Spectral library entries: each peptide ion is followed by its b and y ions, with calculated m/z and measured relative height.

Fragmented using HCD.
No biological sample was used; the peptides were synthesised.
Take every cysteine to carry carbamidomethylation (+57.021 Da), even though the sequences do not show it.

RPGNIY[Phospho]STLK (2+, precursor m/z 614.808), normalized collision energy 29
147.113 / 20 y1, 254.161 / 100 b2, 260.197 / 9 y2, 361.245 / 2 y3, 391.173 / 2 b6++, 448.277 / 3 y4, 538.310 / 2 b5, 781.339 / 3 b6, 868.371 / 2 b7, 918.433 / 2 y7,
969.419 / 13 b8, 975.455 / 76 y8, 1072.507 / 5 y9, 1082.503 / 20 b9

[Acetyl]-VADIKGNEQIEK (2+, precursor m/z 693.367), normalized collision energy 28
147.113 / 27 y1, 213.123 / 20 b2, 276.155 / 34 y2, 328.150 / 79 b3, 389.239 / 14 y3, 435.222 / 3 b8++, 441.234 / 18 b4, 473.254 / 28 y8++, 517.298 / 10 y4, 529.796 / 44 y9++,
555.793 / 2 b10++, 587.309 / 18 y10++, 622.828 / 41 y11++, 626.351 / 4 b6, 646.341 / 4 y5, 740.394 / 4 b7, 760.384 / 6 y6, 817.405 / 100 y7, 869.436 / 8 b8, 945.500 / 69 y8,
997.495 / 10 b9, 1058.584 / 13 y9, 1110.579 / 4 b10, 1173.611 / 11 y10, 1239.622 / 3 b11, 1244.648 / 9 y11

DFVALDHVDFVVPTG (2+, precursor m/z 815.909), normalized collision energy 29
177.087 / 7 y2, 263.103 / 2 b2, 274.140 / 100 y3, 362.171 / 2 b3, 373.208 / 8 y4, 433.208 / 1 b4, 798.378 / 6 b7, 897.446 / 9 b8, 1012.473 / 7 b9, 1159.542 / 14 b10,
1258.610 / 27 b11, 1357.679 / 33 b12

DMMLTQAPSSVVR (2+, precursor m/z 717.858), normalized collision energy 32
175.119 / 16 y1, 247.075 / 64 b2, 274.187 / 8 y2, 322.690 / 2 y6++, 373.256 / 2 y3, 378.115 / 42 b3, 460.288 / 3 y4, 472.762 / 1 y9++, 491.199 / 8 b4, 547.320 / 3 y5,
592.247 / 5 b5, 644.373 / 100 y6, 715.410 / 69 y7, 720.305 / 2 b6, 791.343 / 4 b7, 843.468 / 44 y8, 944.516 / 79 y9, 1057.600 / 29 y10, 1188.641 / 6 y11